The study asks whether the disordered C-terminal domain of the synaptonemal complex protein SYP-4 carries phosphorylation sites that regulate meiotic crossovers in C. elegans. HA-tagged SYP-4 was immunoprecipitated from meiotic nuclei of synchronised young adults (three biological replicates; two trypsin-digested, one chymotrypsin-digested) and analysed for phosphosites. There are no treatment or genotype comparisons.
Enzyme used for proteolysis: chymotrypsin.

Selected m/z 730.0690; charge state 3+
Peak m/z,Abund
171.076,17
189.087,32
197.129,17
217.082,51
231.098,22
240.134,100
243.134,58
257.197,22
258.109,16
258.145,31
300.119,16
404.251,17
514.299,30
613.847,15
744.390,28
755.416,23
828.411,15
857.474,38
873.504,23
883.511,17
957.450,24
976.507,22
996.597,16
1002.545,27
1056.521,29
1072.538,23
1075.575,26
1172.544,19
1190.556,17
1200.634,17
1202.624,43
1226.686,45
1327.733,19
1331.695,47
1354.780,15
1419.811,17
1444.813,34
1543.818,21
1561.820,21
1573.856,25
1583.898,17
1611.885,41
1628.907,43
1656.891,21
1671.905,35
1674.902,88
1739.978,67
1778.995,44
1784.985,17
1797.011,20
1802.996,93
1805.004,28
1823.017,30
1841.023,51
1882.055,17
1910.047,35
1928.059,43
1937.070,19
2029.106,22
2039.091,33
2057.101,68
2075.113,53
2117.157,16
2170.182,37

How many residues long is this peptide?
19 residues long.

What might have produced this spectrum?
AGEKKTEIKQVRNEKTSEL
Estimated confidence: 99%

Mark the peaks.
y8 976.51
y9 1075.58
y12 1444.81
y13 1573.86
y14 1674.90
y15 1803.00
y18 2117.16
b3 258.11
b5 514.30
b7 744.39
b8 857.47
b14 1611.89
b15 1739.98
b16 1841.02
b17 1928.06
b18 2057.10
y2-H2O 243.13
y14-H2O 1656.89
y15-H2O 1784.99
b16-H2O 1823.02
b17-H2O 1910.05
b18-H2O 2039.09
a18 2029.11
int. TS-H2O 171.08
int. TS 189.09
int. SE 217.08
int. TE 231.10
int. EK-H2O 240.13
int. KK 257.20
int. EK 258.15